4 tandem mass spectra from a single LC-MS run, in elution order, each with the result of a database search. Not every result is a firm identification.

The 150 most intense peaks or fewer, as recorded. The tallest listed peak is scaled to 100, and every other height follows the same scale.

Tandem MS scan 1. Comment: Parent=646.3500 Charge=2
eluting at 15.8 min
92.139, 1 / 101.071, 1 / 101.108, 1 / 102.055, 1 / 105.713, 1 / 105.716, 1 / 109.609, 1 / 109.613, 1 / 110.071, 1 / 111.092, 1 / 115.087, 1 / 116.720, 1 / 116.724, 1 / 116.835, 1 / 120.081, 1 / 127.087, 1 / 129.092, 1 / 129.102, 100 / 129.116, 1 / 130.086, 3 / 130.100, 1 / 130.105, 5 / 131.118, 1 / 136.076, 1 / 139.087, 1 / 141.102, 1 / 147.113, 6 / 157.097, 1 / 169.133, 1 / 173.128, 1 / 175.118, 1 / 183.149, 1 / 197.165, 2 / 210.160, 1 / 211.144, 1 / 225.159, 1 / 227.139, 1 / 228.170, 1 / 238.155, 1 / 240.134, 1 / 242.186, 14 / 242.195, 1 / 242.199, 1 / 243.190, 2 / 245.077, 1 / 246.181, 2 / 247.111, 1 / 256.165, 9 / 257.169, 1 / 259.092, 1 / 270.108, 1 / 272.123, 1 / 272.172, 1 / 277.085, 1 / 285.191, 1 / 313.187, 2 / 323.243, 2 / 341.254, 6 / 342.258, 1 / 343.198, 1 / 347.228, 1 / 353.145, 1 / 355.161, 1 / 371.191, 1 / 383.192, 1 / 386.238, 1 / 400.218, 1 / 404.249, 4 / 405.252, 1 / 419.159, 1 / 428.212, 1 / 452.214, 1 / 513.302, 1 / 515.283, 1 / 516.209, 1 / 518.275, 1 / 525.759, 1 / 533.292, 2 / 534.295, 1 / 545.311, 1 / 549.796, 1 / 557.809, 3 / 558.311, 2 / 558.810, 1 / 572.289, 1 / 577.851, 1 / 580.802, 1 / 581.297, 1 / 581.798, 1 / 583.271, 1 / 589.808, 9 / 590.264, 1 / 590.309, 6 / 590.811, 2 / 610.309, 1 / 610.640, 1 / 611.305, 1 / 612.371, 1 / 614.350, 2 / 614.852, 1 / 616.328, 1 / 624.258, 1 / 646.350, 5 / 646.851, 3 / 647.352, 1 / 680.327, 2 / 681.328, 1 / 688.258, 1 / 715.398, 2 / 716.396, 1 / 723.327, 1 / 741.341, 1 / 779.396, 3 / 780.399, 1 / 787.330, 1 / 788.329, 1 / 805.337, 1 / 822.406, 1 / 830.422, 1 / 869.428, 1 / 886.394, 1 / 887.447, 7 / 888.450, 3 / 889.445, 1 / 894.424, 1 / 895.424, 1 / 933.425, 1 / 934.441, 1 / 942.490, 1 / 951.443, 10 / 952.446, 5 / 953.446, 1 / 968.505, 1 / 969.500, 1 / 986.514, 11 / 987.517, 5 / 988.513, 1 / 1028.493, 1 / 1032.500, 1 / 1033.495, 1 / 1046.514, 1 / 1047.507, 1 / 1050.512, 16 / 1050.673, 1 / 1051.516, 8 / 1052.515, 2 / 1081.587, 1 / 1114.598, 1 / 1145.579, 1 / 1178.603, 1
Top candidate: IKVGDVM[Oxidation]EGTVK
Estimated confidence: 99%
Modified residues: oxidation on M7
Share of listed intensity explained: 85%
Taxon: Roseburia intestinalis
Interpreted peaks: 101.108 is imm(K); 102.055 is imm(E); 129.102 is y1-H2O; 130.086 is y1-NH3; 147.113 is y1; 225.159 is b2-NH3; 228.170 is y2-H2O; 242.186 is b2; 243.190 is b2 13C; 246.181 is y2; 272.123 is internal VGD; 285.191 is internal KVG; 323.243 is b3-H2O; 341.254 is b3; 342.258 is b3 13C; 347.228 is y3; 371.191 is internal VGDV; 386.238 is y4-H2O; 400.218 is internal KVGD; 404.249 is y4; 405.252 is y4 13C; 419.159 is internal GDVM[Oxidation]; 513.302 is b5; 515.283 is y5-H2O; 525.759 is y10^2+; 533.292 is y5; 534.295 is y5 13C; 557.809 is y11-CH4SO^2+; 558.311 is y11-CH4SO^2+ 13C; 558.810 is y11-CH4SO^2+ 13C2; 580.802 is y11-H2O^2+; 581.297 is y11-NH3^2+; 581.798 is y11-NH3^2+ 13C; 589.808 is y11^2+; 590.309 is y11^2+ 13C; 590.811 is y11^2+ 13C2; 612.371 is b6; 614.350 is parent-CH4SO^2+; 614.852 is parent-CH4SO^2+ 13C; 616.328 is y6-CH4SO; 646.350 is parent^2+; 646.851 is parent^2+ 13C; 647.352 is parent^2+ 13C2; 680.327 is y6; 681.328 is y6 13C; 715.398 is y7-CH4SO; 716.396 is y7-CH4SO 13C; 779.396 is y7; 780.399 is y7 13C; 830.422 is y8-CH4SO; 887.447 is y9-CH4SO; 888.450 is y9-CH4SO 13C; 894.424 is y8; 895.424 is y8 13C; 933.425 is y9-H2O; 951.443 is y9; 952.446 is y9 13C; 953.446 is y9 13C2; 986.514 is y10-CH4SO; 987.517 is y10-CH4SO 13C; 988.513 is y10-CH4SO 13C2; 1032.500 is y10-H2O; 1033.495 is y10-H2O 13C; 1046.514 is b10; 1050.512 is y10; 1051.516 is y10 13C; 1052.515 is y10 13C2; 1081.587 is b11-CH4SO; 1145.579 is b11; 1178.603 is y11

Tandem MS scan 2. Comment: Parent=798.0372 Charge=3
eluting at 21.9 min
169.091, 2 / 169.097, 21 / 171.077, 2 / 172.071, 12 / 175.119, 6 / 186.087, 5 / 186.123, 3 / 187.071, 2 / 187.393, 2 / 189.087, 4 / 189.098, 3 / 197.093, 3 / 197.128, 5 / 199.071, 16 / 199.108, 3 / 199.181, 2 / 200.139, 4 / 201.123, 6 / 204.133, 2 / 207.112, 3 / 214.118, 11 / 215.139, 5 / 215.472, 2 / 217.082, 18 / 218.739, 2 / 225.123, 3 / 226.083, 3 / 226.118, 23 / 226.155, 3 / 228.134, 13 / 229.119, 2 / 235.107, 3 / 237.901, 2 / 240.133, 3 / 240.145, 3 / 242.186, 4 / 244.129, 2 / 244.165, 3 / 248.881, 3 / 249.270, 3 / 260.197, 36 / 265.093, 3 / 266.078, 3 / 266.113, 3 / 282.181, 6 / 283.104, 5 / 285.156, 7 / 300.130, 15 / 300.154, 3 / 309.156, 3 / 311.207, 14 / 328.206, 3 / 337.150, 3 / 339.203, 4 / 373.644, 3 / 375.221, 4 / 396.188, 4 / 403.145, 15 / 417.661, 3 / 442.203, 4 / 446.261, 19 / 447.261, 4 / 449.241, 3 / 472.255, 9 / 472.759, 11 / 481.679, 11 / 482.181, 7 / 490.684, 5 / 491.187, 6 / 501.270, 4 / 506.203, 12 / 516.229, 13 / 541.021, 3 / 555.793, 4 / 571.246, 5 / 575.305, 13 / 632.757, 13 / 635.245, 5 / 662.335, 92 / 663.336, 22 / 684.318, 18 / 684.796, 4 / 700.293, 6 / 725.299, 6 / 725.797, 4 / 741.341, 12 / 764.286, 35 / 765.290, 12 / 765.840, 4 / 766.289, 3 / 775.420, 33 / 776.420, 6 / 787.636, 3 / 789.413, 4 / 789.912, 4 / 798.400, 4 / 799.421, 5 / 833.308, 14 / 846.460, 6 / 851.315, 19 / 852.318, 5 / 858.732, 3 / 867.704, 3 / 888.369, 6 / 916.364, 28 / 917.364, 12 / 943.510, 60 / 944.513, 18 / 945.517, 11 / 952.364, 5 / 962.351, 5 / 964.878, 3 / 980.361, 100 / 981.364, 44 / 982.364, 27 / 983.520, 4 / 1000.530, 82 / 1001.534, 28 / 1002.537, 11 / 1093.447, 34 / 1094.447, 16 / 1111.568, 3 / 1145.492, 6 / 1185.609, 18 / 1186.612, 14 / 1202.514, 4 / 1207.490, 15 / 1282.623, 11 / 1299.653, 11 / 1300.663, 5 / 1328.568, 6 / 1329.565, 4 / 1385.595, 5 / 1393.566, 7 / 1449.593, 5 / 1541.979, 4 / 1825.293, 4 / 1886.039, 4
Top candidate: M[Oxidation]RSDEESEINGQGPAISEADIK
Estimated confidence: 99%
Modified residues: oxidation on M1
Share of listed intensity explained: 81%
Interpreted peaks: 169.097 is internal PA; 172.071 is internal NG; 186.087 is internal GQ; 187.071 is internal AD; 189.087 is internal ES-CO; 199.071 is internal ES-H2O; 200.139 is internal IN-CO; 201.123 is internal IS; 217.082 is internal ES; 226.118 is internal GPA; 228.134 is internal IN; 229.119 is internal DI; 240.145 is b2-CH4SO; 242.186 is y2-H2O; 260.197 is y2; 282.181 is internal PAI; 285.156 is internal ING; 300.130 is internal NGQ; 300.154 is internal ADI; 339.203 is internal GPAI; 373.644 is b6-H2O^2+; 375.221 is y3; 403.145 is internal SEAD; 442.203 is b4-CH4SO; 446.261 is y4; 447.261 is y4 13C; 472.255 is y9^2+; 481.679 is b8-H2O^2+; 482.181 is b8-H2O^2+ 13C; 490.684 is b8^2+; 491.187 is b8^2+ 13C; 506.203 is b4; 555.793 is y11-H2O^2+; 571.246 is b5-CH4SO; 575.305 is y5; 632.757 is b11^2+; 635.245 is b5; 662.335 is y6; 663.336 is y6 13C; 700.293 is b6-CH4SO; 725.299 is b13^2+; 725.797 is b13^2+ 13C; 764.286 is b6; 765.290 is b6 13C; 766.289 is b6 13C2; 775.420 is y7; 776.420 is y7 13C; 833.308 is b7-H2O; 846.460 is y8; 851.315 is b7; 852.318 is b7 13C; 916.364 is b8-CH4SO; 917.364 is b8-CH4SO 13C; 943.510 is y9; 944.513 is y9 13C; 945.517 is y9 13C2; 952.364 is a8; 962.351 is b8-H2O; 980.361 is b8; 981.364 is b8 13C; 982.364 is b8 13C2; 1000.530 is y10; 1001.534 is y10 13C; 1002.537 is y10 13C2; 1093.447 is b9; 1094.447 is b9 13C; 1111.568 is y11-NH3; 1185.609 is y12; 1186.612 is y12 13C; 1207.490 is b10; 1282.623 is y13-NH3; 1299.653 is y13; 1300.663 is y13 13C; 1328.568 is b12-CH4SO; 1329.565 is b12-CH4SO 13C; 1385.595 is b13-CH4SO; 1449.593 is b13

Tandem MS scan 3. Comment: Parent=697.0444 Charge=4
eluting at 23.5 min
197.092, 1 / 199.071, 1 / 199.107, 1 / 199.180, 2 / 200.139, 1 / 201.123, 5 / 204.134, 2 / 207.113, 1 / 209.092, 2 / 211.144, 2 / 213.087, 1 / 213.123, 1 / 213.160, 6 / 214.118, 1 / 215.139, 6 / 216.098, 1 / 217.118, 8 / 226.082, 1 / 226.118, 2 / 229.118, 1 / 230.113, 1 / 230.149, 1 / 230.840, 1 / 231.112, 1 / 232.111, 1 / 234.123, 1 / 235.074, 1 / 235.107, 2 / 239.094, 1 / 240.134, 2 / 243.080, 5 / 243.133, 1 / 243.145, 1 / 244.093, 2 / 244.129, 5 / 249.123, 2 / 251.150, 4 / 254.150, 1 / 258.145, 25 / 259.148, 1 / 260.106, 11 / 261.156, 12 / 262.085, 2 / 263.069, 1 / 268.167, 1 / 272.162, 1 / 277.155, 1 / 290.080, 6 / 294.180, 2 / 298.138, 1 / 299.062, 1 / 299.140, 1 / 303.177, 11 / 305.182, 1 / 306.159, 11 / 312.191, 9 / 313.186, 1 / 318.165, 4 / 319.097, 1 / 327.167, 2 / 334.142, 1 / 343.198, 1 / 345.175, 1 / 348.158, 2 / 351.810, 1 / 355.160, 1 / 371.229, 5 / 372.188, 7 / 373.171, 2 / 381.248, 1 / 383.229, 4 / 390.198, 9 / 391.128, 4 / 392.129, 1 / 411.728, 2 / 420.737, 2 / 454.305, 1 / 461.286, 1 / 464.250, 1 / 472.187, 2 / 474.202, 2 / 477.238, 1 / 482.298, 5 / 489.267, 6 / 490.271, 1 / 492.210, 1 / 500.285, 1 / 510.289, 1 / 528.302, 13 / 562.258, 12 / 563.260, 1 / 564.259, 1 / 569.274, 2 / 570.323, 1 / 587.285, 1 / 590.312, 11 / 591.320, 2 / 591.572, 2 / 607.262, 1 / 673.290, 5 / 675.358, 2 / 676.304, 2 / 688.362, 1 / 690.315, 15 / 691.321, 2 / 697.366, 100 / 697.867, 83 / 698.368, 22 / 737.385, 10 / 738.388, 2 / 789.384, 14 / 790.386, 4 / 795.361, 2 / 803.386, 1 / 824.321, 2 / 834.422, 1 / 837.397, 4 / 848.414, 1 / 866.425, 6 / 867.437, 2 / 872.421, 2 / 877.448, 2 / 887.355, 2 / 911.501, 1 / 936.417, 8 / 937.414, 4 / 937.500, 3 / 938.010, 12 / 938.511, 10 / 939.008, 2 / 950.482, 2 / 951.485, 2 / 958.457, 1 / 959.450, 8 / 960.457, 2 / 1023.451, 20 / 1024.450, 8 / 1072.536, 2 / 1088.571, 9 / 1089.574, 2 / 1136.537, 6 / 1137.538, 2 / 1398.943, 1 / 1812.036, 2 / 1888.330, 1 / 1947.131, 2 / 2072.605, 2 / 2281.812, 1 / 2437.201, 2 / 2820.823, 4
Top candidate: VC[Carbamidomethyl]ETLENHYHDMQDM[Oxidation]EFTVENK
Estimated confidence: 50%
Also possible: VC[Carbamidomethyl]ETLENHYHDM[Oxidation]QDMEFTVENK - 40%
The peaks do not settle the modification site.
Taxon: Roseburia intestinalis
Interpreted peaks, taking the likeliest candidate: 232.111 is a2; 243.145 is y2-H2O; 244.129 is y2-NH3; 260.106 is b2; 261.156 is y2; 372.188 is y3-H2O; 373.171 is y3-NH3; 390.198 is y3; 472.187 is b4-H2O; 489.267 is y4; 490.271 is y4 13C; 492.210 is b8^2+; 590.312 is y5; 591.320 is y5 13C; 591.572 is b14^3+; 737.385 is y6; 738.388 is y6 13C; 848.414 is y7-H2O; 866.425 is y7

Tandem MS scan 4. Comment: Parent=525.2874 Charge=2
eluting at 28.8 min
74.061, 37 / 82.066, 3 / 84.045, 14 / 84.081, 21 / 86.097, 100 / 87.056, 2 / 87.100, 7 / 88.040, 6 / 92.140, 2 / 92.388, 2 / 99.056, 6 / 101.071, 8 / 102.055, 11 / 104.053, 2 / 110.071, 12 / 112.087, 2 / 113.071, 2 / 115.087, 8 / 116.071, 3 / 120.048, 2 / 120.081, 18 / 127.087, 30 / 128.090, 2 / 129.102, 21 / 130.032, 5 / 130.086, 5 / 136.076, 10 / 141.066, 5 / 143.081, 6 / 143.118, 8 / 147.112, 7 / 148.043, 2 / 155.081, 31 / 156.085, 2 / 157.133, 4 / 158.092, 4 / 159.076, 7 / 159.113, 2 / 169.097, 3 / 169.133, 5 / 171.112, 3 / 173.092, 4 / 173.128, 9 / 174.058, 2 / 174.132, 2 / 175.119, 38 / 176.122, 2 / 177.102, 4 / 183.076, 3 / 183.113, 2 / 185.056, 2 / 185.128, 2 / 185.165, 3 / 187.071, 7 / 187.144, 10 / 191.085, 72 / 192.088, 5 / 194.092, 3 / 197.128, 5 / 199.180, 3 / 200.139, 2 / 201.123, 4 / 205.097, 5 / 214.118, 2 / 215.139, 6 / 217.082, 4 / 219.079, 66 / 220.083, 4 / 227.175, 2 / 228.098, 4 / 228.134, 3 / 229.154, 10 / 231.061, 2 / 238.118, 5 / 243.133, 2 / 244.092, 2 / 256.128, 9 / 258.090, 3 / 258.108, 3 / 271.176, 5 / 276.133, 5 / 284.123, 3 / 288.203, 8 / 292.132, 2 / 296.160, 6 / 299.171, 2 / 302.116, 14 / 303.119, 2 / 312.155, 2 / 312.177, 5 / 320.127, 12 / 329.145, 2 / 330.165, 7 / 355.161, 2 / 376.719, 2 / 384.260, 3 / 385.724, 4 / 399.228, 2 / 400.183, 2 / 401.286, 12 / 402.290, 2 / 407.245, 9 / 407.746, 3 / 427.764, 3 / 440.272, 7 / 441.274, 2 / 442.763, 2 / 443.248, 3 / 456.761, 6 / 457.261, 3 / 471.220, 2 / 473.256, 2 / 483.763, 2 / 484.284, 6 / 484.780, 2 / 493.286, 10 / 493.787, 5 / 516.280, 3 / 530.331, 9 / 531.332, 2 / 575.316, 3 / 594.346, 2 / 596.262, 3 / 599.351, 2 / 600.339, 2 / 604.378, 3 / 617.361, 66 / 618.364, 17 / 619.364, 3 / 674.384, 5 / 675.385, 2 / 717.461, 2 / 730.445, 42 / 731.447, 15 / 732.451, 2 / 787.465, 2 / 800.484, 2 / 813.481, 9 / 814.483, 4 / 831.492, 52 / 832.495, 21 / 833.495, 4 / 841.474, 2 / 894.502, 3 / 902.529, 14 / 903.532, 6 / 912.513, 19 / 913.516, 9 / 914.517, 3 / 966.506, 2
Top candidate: M[Oxidation]ATISELIR
Estimated confidence: 99%
Modified residues: oxidation on M1
Share of listed intensity explained: 67%
Interpreted peaks: 74.061 is imm(T); 84.045 is imm(E-H2O); 86.097 is imm(L/I); 87.100 is imm(L/I) 13C; 102.055 is imm(E); 104.053 is imm(M); 112.087 is imm(R-NH3); 120.048 is a1; 155.081 is b2-CH4SO; 156.085 is b2-CH4SO 13C; 158.092 is y1-NH3; 173.092 is internal AT; 173.128 is internal IS-CO; 174.132 is internal IS-CO 13C; 175.119 is y1; 176.122 is y1 13C; 183.113 is internal IS-H2O; 187.144 is internal TI-CO; 191.085 is a2; 192.088 is a2 13C; 197.128 is internal TI-H2O; 199.180 is internal LI-CO; 201.123 is internal IS; 215.139 is internal TI; 217.082 is internal SE; 219.079 is b2; 220.083 is b2 13C; 227.175 is internal LI; 243.133 is internal EL; 256.128 is b3-CH4SO; 271.176 is y2-NH3; 288.203 is y2; 292.132 is a3; 302.116 is b3-H2O; 303.119 is b3-H2O 13C; 312.155 is internal ISE-H2O; 320.127 is b3; 330.165 is internal ISE; 384.260 is y3-NH3; 401.286 is y3; 402.290 is y3 13C; 407.245 is y7-H2O^2+; 407.746 is y7-H2O^2+ 13C; 442.763 is y8-H2O^2+; 443.248 is internal ISEL; 493.286 is parent-CH4SO^2+; 493.787 is parent-CH4SO^2+ 13C; 516.280 is parent-H2O^2+; 530.331 is y4; 531.332 is y4 13C; 599.351 is y5-H2O; 600.339 is y5-NH3; 617.361 is y5; 618.364 is y5 13C; 619.364 is y5 13C2; 730.445 is y6; 731.447 is y6 13C; 732.451 is y6 13C2; 813.481 is y7-H2O; 814.483 is y7-H2O 13C; 831.492 is y7; 832.495 is y7 13C; 833.495 is y7 13C2; 902.529 is y8; 903.532 is y8 13C

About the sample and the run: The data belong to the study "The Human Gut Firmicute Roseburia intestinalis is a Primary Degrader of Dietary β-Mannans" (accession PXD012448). The sample was prepared from Roseburia intestinalis L1-82. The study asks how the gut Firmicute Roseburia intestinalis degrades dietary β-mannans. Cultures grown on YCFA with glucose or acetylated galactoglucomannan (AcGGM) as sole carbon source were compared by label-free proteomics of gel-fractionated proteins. Sample conditions: strain: L1-82; genome: PRJNA30005; medium: YCFA with 0.5% glucose; time: mid-exponential phase. Proteins were subjected to digestion with trypsin. Tandem mass spectra were obtained on Q Exactive by means of HCD fragmentation.